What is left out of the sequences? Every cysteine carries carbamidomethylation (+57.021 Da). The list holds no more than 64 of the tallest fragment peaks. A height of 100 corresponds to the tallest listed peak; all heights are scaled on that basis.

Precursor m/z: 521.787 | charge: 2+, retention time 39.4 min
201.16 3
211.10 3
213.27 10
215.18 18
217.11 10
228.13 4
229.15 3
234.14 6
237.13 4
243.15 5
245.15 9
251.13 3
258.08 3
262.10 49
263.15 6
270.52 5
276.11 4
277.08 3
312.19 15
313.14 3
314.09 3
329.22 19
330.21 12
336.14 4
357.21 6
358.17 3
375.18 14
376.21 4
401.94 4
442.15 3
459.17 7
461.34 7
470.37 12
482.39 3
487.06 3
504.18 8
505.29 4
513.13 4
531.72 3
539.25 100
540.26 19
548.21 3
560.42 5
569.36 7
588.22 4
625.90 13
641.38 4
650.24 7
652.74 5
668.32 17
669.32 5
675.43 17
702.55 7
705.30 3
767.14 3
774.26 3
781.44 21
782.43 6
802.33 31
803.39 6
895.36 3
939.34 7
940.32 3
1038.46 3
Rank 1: FNLEPIPGR (confidence 99%)
Elemental formula: C48H75N13O13
Monoisotopic mass: 1041.5607 Da
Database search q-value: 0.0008
Protein: ESX secretion system protein YukB (yukB, C0SPA7)
Protein's organism: Bacillus subtilis
Residues whose order the peaks leave open: F1-N2, P5-I6, P7-R9
Labelled peaks: y3 +PGR 329.22, y5 +PI 539.25, y6 +E 668.32, y7 +L 781.44, b2 +FN 262.10, b3 +L 375.18, b4 +E 504.18, y2-NH3 215.18, y3-NH3 312.19, y6-H2O 650.24, b2-NH3 245.15, b3-H2O 357.21, a2 234.14, b3 13C 376.21, y5 13C 540.26, y6 13C 669.32, y7 13C 782.43

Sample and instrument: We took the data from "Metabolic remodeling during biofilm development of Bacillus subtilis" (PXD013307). The sample was obtained from Bacillus subtilis subsp. subtilis NCIB 3610 = ATCC 6051 = DSM 10. Sample details: strain: NCIB 3610; material: pellicle biofilm cells; time: 32 h. The proteins underwent trypsin digestion. The fragments were produced by HCD. Expect fragment mass errors of up to 0.5 m/z.